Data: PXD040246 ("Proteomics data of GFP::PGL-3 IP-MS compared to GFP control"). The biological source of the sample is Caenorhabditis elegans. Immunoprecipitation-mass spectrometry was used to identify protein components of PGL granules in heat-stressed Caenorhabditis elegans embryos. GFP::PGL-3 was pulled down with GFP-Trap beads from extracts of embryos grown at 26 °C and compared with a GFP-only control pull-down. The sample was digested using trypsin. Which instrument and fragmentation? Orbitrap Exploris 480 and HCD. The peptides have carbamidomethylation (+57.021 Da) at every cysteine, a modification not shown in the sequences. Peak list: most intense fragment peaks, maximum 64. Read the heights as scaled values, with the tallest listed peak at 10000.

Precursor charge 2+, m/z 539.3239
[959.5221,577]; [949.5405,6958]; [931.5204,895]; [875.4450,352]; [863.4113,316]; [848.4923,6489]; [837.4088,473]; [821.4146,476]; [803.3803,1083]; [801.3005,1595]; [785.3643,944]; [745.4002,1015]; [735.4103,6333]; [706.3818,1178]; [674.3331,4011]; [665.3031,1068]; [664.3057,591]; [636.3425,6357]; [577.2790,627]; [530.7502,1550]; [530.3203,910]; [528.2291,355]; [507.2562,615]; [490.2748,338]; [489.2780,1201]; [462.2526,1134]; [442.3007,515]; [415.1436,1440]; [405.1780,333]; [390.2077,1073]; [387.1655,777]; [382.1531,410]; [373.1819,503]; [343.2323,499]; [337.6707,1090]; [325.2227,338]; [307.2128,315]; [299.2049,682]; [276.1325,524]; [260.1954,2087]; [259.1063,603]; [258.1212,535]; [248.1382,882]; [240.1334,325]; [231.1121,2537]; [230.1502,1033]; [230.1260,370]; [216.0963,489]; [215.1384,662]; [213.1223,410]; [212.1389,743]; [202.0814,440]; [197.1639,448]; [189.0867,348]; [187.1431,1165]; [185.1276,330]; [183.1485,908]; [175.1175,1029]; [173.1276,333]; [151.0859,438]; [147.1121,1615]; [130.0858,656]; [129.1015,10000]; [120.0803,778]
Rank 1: KTIVFVSQR (0.99)
Monoisotopic mass: 1076.6342 Da | Precursor error: -0.9 ppm | Bond coverage: 7 of 8 | Taxon: Caenorhabditis elegans | Measured neutral mass: 1076.633 Da
Peak identities: y(1) (175.1175), y(3) (390.2077), y(4) (489.2780), y(5) (636.3425), y(6) (735.4103), y(7) (848.4923), y(8) (949.5405), b(2) (230.1502), b(3) (343.2323), b(4) (442.3007), y(3)-NH3 (373.1819), b(2)-H2O (212.1389), b(2)-NH3 (213.1223), b(3)-H2O (325.2227), precursor-H2O++ (530.3203), internal-TI-CO (187.1431), internal-TI (215.1384), internal-SQ (216.0963), imm(F) (120.0803)